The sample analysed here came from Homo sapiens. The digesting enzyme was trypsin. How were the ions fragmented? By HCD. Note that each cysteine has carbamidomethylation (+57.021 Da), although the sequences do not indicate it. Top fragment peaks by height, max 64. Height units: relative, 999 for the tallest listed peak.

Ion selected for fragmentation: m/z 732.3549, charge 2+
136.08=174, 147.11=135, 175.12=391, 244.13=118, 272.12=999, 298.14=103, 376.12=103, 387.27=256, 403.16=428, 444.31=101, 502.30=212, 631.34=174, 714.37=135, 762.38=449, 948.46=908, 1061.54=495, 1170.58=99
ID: (carb)-DLMLWMEDVIR
How sure: confident
Formula: C64H102N16O19S2
Calculated mass: 1462.6949 Da
Share of listed intensity explained: 86%
Bond coverage: 8 of 10
Source protein: Spectrin beta chain, non-erythrocytic 1 (SPTBN1, Q01082)
Taxon: Homo sapiens
Neutral mass: 1462.695 Da
Residues whose order the peaks leave open: D1-L2, V9-I10
Fragment matches:
175.12: y1
244.13: a2
272.12: b2
376.12: int. MED
387.27: y3
403.16: b3
502.30: y4
631.34: y5
762.38: y6
948.46: y7
1061.54: y8